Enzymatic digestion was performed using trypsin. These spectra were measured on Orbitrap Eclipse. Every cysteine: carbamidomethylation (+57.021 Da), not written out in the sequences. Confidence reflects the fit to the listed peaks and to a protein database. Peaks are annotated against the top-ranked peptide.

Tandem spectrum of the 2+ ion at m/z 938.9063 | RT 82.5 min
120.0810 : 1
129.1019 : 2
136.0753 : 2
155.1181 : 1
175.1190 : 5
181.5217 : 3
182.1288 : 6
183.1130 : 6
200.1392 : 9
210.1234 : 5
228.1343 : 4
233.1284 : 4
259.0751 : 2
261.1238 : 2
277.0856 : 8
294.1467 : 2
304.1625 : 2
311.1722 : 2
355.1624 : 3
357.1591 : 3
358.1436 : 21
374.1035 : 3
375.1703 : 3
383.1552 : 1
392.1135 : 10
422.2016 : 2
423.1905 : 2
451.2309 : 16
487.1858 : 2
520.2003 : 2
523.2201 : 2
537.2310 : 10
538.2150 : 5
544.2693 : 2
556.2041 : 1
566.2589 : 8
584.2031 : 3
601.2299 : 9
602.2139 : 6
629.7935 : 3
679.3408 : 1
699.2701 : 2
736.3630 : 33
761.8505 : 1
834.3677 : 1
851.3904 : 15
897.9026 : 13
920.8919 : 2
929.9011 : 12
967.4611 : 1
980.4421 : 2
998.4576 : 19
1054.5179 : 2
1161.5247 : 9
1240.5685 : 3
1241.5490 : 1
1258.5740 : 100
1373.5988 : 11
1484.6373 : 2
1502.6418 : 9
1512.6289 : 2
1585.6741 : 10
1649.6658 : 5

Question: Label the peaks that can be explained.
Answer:
175.1190,y1
304.1625,y2
451.2309,y3
566.2589,y4
679.3408,y5
736.3630,y6
851.3904,y7
998.4576,y8
1161.5247,y9
1258.5740,y10
629.7935,y10++
1373.5988,y11
1502.6418,y12
1649.6658,y13
228.1343,b2
375.1703,b3
834.3677,y7-NH3
980.4421,y8-H2O
1240.5685,y10-H2O
1241.5490,y10-NH3
1484.6373,y12-H2O
1585.6741,y13-CH4SO
210.1234,b2-H2O
311.1722,b3-CH4SO
357.1591,b3-H2O
358.1436,b3-NH3
487.1858,b4-NH3
601.2299,b5-H2O
602.2139,b5-NH3
699.2701,b6-NH3
200.1392,a2
929.9011,precursor-H2O++
233.1284,int. PY-CO
259.0751,int. M[+15.9949]E-H2O
261.1238,int. PY
277.0856,int. M[+15.9949]E
374.1035,int. M[+15.9949]ED-H2O
392.1135,int. M[+15.9949]ED
523.2201,int. DPYF
120.0810,immonium F
136.0753,immonium Y

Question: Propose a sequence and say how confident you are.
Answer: QVM[+15.9949]EDPYFDGIDFER (prob. 99%)